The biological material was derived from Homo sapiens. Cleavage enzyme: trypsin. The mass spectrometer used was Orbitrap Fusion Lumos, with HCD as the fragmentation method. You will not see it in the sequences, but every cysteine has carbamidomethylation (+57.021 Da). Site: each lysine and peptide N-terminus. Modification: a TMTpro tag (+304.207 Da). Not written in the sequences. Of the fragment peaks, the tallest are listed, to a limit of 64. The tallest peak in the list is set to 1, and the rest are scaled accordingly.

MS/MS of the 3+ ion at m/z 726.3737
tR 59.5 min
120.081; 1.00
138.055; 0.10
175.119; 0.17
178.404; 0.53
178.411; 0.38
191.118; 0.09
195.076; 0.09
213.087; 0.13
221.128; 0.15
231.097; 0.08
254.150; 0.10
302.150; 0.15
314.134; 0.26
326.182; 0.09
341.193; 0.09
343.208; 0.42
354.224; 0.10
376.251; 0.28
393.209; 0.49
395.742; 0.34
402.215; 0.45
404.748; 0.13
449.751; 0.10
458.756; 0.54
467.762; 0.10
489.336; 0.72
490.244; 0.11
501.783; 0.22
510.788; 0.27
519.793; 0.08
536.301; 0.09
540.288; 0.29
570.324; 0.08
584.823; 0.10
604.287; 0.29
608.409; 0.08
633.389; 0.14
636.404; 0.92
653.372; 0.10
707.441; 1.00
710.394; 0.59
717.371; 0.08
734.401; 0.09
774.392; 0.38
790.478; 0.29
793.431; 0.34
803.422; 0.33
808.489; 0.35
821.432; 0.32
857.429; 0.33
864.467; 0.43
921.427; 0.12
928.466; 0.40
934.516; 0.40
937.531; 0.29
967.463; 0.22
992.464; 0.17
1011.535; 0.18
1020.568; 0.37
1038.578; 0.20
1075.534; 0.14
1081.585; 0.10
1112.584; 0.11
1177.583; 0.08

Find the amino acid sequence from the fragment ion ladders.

Neutral mass 2176.099 Da (precursor m/z 726.3737, 3+).

y ladder, read from the C-terminal end, beginning with water plus a proton (19.018):
y1 175.119: +156.101 = R
y3 343.208: +168.089 = a gap (could be A + P, in either order)
y4 490.244: +147.036 = M(+15.99)
y5 604.287: +114.043 = N
y6 717.371: +113.084 = L/I
y7 774.392: +57.021 = G
y8 921.427: +147.035 = M(+15.99)
y9 992.464: +71.037 = A
How far from the last y ion to MH+? 1184.64 = a gap, left open

b ions: N-terminus first, starting mass one proton (1.007):
b1 376.251: +375.244 = A with the terminal +304.21
b2 489.336: +113.085 = L/I
b3 636.404: +147.068 = F
b4 707.441: +71.037 = A
b5 808.489: +101.048 = T
b6 937.531: +129.042 = E
b7 1038.578: +101.047 = T

b 1038.578 plus y 992.464 differs from the neutral mass plus two protons by 147.07 = F

The steps fix ALFATETFAM[Oxidation]GLNM[Oxidation]<168.089>R, where a mass stands for residues that they leave open. Leu and Ile weigh the same, so both are written L.

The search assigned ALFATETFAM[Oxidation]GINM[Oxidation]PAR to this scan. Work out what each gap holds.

The gap of 168.089 is PA, calculated 168.090.
The peptide's calculated mass is 2176.098 Da.

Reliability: very high
Annotation:
immonium F: 120.081
b(4): 707.441
b(3): 636.404
b(2): 489.336
y(7)-CH4SO: 710.394
y(3): 343.208
y(9)-CH4SO: 928.466
y(7): 774.392
b(7)-H2O: 1020.568
b(5): 808.489
y(8)-CH4SO: 857.429
b(5)-H2O: 790.478
b(6): 937.531
y(5): 604.287
y(5)-CH4SO: 540.288
b(1): 376.251
b(7): 1038.578
y(1): 175.119
y(9): 992.464
y(10)-CH4SO: 1075.534
int(TE-H2O): 213.087
y(8): 921.427
y(4): 490.244
y(6)-CH4SO: 653.372
y(3)-NH3: 326.182
y(6): 717.371
a(3): 608.409
int(TE): 231.097